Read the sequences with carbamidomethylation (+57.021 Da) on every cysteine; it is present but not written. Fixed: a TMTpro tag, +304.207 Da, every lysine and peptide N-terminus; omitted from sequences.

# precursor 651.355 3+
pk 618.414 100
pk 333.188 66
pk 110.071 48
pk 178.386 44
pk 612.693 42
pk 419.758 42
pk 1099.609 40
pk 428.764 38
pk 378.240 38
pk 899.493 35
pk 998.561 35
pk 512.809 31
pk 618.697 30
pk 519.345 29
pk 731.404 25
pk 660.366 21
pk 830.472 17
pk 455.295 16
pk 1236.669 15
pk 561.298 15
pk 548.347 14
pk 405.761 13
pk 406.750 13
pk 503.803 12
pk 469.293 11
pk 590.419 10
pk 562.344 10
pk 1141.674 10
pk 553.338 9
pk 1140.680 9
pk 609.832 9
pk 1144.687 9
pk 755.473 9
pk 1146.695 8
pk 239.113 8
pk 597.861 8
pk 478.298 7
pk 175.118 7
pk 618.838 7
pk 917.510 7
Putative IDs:
1) TLVHTVS[+79.9663]VAVIDGTR	very likely
PTMs: phosphorylation on S7
Chemical formula: C76[13C]7H144N21[15N]2O28P
From protein: A-kinase anchor protein 12 (Akap12, Q9WTQ5)
Location: 867-881
Measured neutral mass: 1951.043 Da
Assignments: immonium H (110.071) | y1+ (175.118) | int HT (239.113) | y3+ (333.188) | b4++ (378.240) | b5-H2O++ (419.758) | b5++ (428.764) | b6-H2O++ (469.293) | b6++ (478.298) | b7-H3PO4++ (512.809) | b2+ (519.345) | y5+ (561.298) | b8-H3PO4++ (562.344) | a3+ (590.419) | b9-H3PO4++ (597.861) | b3+ (618.414) | prec-H3PO4+++ (618.697) | y12-H3PO4++ (618.838) | y6+ (660.366) | y7+ (731.404) | b4+ (755.473) | y8+ (830.472) | y9-H3PO4+ (899.493) | y10-H3PO4+ (998.561) | y11-H3PO4+ (1099.609) | y12-H3PO4+ (1236.669)

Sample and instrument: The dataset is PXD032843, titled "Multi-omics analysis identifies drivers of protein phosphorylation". Taxon: Mus musculus. Sample conditions: strain: Collaborative Cross strains (mixed in multiplex); material: kidney; treatment: fasted 6 hours; extract: Fe-NTA phosphopeptide enrichment; multiplexed samples: male and female mice of 58 Collaborative Cross strains plus pooled reference. Protease for the digest: trypsin. The technique used to fragment the peptides was HCD.